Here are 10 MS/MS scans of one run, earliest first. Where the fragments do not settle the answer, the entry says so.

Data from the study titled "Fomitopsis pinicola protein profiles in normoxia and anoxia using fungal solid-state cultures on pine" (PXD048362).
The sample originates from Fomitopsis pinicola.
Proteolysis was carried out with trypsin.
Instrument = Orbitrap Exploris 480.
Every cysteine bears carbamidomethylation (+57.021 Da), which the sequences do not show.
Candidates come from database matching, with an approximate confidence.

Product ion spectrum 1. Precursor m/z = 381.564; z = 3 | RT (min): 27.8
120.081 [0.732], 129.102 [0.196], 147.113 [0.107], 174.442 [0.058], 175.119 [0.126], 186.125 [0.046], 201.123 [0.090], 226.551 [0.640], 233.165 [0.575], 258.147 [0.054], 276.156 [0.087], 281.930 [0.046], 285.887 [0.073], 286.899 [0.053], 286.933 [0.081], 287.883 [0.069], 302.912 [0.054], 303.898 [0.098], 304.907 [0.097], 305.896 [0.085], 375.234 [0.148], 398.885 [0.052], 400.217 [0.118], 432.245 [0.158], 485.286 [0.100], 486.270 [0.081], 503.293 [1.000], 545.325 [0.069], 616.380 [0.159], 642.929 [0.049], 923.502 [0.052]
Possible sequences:
  GKDVVVLGVEK (90%)
Ions assigned:
| m/z | ion |
|---|---|
| 129.102 | y_1-18 |
| 147.113 | y_1 |
| 186.125 | b_2 |
| 258.147 | y_2-18 |
| 276.156 | y_2 |
| 400.217 | b_4 |
| 432.245 | y_4 |
| 545.325 | y_5 |

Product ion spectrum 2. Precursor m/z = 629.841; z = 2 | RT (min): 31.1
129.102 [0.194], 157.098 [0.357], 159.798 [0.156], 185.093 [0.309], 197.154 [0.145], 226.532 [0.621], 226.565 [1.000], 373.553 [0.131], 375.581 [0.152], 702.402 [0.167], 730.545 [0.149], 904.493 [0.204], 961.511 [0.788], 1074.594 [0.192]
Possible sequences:
  SPLGTTAAQVASR (90%)
Ions assigned:
| m/z | ion |
|---|---|
| 157.098 | a_2 |
| 185.093 | b_2 |
| 702.402 | y_7 |
| 904.493 | y_9 |
| 961.511 | y_10 |
| 1074.594 | y_11 |

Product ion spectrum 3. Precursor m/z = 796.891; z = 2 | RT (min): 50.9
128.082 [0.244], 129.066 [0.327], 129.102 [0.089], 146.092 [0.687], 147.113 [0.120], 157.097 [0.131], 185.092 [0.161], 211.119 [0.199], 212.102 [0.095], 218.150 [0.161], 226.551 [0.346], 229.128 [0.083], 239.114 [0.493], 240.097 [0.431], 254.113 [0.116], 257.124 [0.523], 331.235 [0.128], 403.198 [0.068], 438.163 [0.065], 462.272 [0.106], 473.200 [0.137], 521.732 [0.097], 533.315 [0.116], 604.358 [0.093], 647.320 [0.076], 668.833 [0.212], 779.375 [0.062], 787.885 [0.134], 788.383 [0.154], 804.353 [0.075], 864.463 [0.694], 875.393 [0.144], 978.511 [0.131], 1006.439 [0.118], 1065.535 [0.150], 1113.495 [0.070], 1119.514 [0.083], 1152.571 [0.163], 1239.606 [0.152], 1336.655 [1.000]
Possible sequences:
  QQPSSSNPYAAMLAK (99%)
Ions assigned:
| m/z | ion |
|---|---|
| 129.102 | y_1-18 |
| 147.113 | y_1 |
| 157.097 | internal PS-28 |
| 185.092 | internal PS |
| 212.102 | internal NP |
| 218.150 | y_2 |
| 229.128 | a_2 |
| 239.114 | b_2-18 |
| 240.097 | b_2-17 |
| 257.124 | b_2 |
| 331.235 | y_3 |
| 403.198 | internal PYAA |
| 462.272 | y_4 |
| 473.200 | internal PSSSN |
| 533.315 | y_5 |
| 647.320 | internal PYAAML |
| 668.833 | y_13^2 |
| 787.885 | precursor-18^2 |
| 788.383 | precursor-17^2 |
| 864.463 | y_8 |
| 978.511 | y_9 |
| 1065.535 | y_10 |
| 1113.495 | b_11-18 |
| 1152.571 | y_11 |
| 1239.606 | y_12 |
| 1336.655 | y_13 |

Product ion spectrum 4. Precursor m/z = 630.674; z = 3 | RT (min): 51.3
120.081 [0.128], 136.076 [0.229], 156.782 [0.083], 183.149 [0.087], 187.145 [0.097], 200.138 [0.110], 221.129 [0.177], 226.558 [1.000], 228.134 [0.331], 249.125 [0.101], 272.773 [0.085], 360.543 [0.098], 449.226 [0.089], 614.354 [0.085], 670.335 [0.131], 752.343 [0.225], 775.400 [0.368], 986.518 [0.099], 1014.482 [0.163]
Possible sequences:
  AGVIPISEHQDTVGPLTR (60%)
Ions assigned:
| m/z | ion |
|---|---|
| 200.138 | a_3 |
| 228.134 | b_3 |
| 670.335 | y_12^2 |
| 775.400 | y_14^2 |
| 986.518 | y_9 |

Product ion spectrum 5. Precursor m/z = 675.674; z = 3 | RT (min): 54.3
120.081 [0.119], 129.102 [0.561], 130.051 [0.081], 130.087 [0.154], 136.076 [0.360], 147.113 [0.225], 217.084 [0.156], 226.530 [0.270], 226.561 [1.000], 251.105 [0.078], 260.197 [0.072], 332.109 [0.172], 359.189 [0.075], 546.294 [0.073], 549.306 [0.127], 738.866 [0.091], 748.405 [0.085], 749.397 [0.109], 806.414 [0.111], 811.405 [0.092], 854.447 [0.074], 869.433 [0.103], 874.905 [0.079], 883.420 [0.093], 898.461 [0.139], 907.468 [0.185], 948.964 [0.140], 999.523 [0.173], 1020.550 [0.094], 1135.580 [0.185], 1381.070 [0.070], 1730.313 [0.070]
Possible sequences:
  KGSYLFDSQTGDRFYLK (90%)
Ions assigned:
| m/z | ion |
|---|---|
| 120.081 | Imm-F |
| 129.102 | y_1-18 |
| 130.087 | y_1-17 |
| 136.076 | Imm-Y |
| 147.113 | y_1 |
| 260.197 | y_2 |
| 549.306 | b_5 |
| 738.866 | y_12^2 |
| 811.405 | b_7 |
| 874.905 | b_15-17^2 |
| 883.420 | b_15^2 |
| 898.461 | y_7 |
| 948.964 | y_16^2 |
| 999.523 | y_8 |

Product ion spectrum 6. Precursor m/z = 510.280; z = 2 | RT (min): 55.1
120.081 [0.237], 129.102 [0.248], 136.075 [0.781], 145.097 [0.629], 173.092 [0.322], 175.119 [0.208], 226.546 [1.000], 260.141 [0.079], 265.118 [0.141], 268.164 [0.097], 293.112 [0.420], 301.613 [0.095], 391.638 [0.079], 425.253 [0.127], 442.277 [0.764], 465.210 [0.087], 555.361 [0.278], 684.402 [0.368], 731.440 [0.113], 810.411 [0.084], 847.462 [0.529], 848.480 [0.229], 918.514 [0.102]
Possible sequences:
  TAYEIPGLR (99%)
Ions assigned:
| m/z | ion |
|---|---|
| 136.075 | Imm-Y |
| 145.097 | a_2 |
| 173.092 | b_2 |
| 175.119 | y_1 |
| 265.118 | internal YE-28 |
| 268.164 | internal IPG |
| 293.112 | internal YE |
| 425.253 | y_4-17 |
| 442.277 | y_4 |
| 555.361 | y_5 |
| 684.402 | y_6 |
| 847.462 | y_7 |

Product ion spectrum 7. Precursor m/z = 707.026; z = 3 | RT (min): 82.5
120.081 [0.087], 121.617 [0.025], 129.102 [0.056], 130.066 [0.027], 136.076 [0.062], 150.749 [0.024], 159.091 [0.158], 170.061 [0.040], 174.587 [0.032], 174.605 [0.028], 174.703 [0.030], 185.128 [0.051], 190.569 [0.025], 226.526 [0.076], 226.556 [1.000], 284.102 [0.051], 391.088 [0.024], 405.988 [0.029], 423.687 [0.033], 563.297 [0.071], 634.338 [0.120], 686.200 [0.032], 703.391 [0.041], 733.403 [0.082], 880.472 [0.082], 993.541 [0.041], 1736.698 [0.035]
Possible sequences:
  WNDELGPGKELFVASGMLR (90%)
Ions assigned:
| m/z | ion |
|---|---|
| 120.081 | Imm-F |
| 159.091 | Imm-W |
| 284.102 | b_2-17 |
| 563.297 | y_5 |
| 634.338 | y_6 |
| 733.403 | y_7 |
| 880.472 | y_8 |

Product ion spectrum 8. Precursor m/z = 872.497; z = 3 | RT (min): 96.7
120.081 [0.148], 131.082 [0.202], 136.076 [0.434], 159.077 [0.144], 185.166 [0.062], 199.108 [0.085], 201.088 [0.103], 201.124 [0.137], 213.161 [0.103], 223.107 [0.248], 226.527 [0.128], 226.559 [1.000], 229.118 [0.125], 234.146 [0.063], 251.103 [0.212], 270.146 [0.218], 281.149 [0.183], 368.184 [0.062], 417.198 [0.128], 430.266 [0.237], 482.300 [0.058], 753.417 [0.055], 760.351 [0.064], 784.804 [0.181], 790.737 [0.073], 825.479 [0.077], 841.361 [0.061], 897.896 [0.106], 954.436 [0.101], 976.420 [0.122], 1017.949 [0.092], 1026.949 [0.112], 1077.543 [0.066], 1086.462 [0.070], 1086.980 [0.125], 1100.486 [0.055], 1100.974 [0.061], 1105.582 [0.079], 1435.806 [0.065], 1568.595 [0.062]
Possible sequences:
  DLVELVRPGTGLANPAGDLALIPVSK (60%)
Ions assigned:
| m/z | ion |
|---|---|
| 201.124 | a_2 |
| 229.118 | b_2 |
| 234.146 | y_2 |
| 430.266 | y_4 |
| 825.479 | b_7 |
| 1435.806 | b_14 |

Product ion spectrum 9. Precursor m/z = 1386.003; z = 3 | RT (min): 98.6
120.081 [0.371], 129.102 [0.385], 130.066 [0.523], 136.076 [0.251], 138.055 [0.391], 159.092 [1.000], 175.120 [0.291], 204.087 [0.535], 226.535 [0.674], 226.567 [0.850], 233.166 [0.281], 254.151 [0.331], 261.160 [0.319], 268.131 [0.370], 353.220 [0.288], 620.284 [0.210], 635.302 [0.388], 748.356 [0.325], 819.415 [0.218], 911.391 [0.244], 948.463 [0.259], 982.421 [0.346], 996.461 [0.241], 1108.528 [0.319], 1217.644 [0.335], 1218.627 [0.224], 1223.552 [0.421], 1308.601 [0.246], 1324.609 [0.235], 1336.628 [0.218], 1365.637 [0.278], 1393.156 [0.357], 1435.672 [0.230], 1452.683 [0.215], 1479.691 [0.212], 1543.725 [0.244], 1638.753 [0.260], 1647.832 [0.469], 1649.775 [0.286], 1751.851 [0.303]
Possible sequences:
  FLLNDGVVPLTGISHCETPDPNGLCLLDNFVQGMQER (60%)
Ions assigned:
| m/z | ion |
|---|---|
| 120.081 | Imm-F |
| 175.120 | y_1 |
| 233.166 | a_2 |
| 261.160 | b_2 |
| 620.284 | y_5 |
| 1108.528 | y_9 |
| 1223.552 | y_10 |
| 1336.628 | y_11 |
| 1649.775 | y_29^2 |

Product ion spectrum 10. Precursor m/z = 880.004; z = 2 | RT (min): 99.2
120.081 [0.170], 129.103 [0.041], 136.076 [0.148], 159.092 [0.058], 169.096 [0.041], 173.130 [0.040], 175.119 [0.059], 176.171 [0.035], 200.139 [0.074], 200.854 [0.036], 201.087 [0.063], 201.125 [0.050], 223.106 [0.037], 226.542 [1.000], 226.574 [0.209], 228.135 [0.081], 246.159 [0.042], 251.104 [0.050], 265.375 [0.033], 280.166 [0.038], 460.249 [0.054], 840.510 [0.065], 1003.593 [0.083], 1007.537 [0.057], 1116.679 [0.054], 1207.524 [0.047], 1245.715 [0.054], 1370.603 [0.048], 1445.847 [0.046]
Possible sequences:
  EAISLELDLINIFIR (90%)
Ions assigned:
| m/z | ion |
|---|---|
| 120.081 | Imm-F |
| 175.119 | y_1 |
| 201.087 | b_2 |
| 1003.593 | y_8 |
| 1116.679 | y_9 |
| 1245.715 | y_10 |
| 1445.847 | y_12 |